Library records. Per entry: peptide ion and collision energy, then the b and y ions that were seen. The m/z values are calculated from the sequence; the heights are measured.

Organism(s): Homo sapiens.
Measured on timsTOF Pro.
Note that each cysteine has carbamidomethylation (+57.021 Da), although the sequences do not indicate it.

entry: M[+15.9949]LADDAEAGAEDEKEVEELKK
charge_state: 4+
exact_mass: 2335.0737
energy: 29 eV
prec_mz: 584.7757
mz: [261.127,275.208,332.164,388.292,447.191,501.795,517.334,562.218,623.830,633.255,646.377,688.351,723.870,745.445,752.380,762.297,787.899,874.488,890.356,945.452,1002.583]
height: [59,68,73,48,43,35,64,68,100,75,73,96,99,36,94,71,96,94,75,78,25]
label: ["b2","y2","b3","y3","b4","y8²⁺","y4","b5","y10²⁺","b6","y5","y11²⁺","y12²⁺","y6","y13²⁺","b7","y14²⁺","y7","b9","y17²⁺","y8"]

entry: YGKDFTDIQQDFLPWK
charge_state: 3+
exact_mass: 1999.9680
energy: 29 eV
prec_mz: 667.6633
mz: [333.192,349.187,414.182,430.245,464.214,467.245,470.724,531.274,534.753,543.329,587.816,598.783,611.282,656.296,690.397,695.854,712.330,729.830,769.388,786.372,805.424,827.357,834.899,919.460,933.483,940.441,1061.542,1068.500]
height: [8,32,29,51,21,39,28,28,49,23,27,17,7,54,18,20,25,20,35,25,24,100,22,23,14,29,6,13]
label: ["y2","b3","b7²⁺","y3","b4","y7²⁺","b8²⁺","y8²⁺","b9²⁺","y4","y9²⁺","b10²⁺","b5","b11²⁺","y5","y11²⁺","b6","b12²⁺","y12²⁺","b13²⁺","y6","b7","b14²⁺","y15²⁺","y7","b8","y8","b9"]

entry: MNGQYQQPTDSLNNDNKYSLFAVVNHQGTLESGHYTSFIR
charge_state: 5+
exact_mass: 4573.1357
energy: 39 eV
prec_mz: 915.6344
mz: [303.112,431.171,462.240,522.303,534.267,623.351,722.293,734.365,786.414,850.351,866.924,923.945,973.479,980.495,1048.452,1058.532,1156.516,1188.608,1196.569]
height: [90,77,72,45,100,48,39,46,58,55,80,35,57,53,20,42,31,28,30]
label: ["b3","b4","y7²⁺","y4","y9²⁺","y5","b6","y13²⁺","y6","b7","y15²⁺","y16²⁺","y17²⁺","y8","b9","y19²⁺","b20²⁺","y21²⁺","y10"]

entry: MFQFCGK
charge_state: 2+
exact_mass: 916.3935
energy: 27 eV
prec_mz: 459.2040
mz: [364.165,511.233,554.243,639.292,786.360]
height: [67,100,46,55,78]
label: ["y3","y4","b4","y5","y6"]

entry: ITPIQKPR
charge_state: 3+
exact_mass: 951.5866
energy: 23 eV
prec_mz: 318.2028
mz: [272.172,369.735,400.267,528.325,641.409,738.462]
height: [96,36,49,100,48,26]
label: ["y2","y6²⁺","y3","y4","y5","y6"]

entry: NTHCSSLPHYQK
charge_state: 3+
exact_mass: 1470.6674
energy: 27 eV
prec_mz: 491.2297
mz: [336.677,353.157,393.219,438.235,513.187,517.727,560.266,575.294,628.796,672.346,687.252,800.336,872.462,959.495,1119.525]
height: [100,87,81,67,33,88,71,36,87,47,37,47,25,20,84]
label: ["y5²⁺","b3","y6²⁺","y3","b4","b9²⁺","y9²⁺","y4","y10²⁺","y5","b6","b7","y7","y8","y9"]

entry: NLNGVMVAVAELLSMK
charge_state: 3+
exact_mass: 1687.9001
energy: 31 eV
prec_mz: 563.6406
mz: [498.267,591.353,731.394,791.433,799.413,961.539]
height: [100,81,31,55,42,31]
label: ["b5","y5","y14²⁺","y7","b8","y9"]

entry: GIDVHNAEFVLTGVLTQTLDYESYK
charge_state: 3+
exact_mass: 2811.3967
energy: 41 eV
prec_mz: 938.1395
mz: [286.140,310.176,397.208,492.233,522.267,526.251,541.767,573.769,598.309,624.293,636.310,648.833,677.344,680.835,689.314,707.347,726.878,758.880,783.420,804.341,809.404,833.944,836.390,865.946,917.425,948.497,983.458,1005.039,1018.473,1062.552,1082.526,1146.531,1195.611,1247.579,1296.658,1353.680,1360.663,1516.753,1565.832]
height: [92,70,37,37,37,19,52,68,29,60,29,30,38,49,51,34,100,55,35,82,16,41,42,48,90,47,48,50,52,36,44,57,37,33,25,28,22,33,23]
label: ["b3","y2","y3","b9²⁺","b5","y4","b10²⁺","y9²⁺","b11²⁺","y10²⁺","b6","b12²⁺","b13²⁺","y11²⁺","y5","b7","b14²⁺","y13²⁺","b15²⁺","y6","y14²⁺","b16²⁺","b8","y15²⁺","y7","b18²⁺","b9","b19²⁺","y8","b20²⁺","b10","y9","b11","y10","b12","b13","y11","y13","b15"]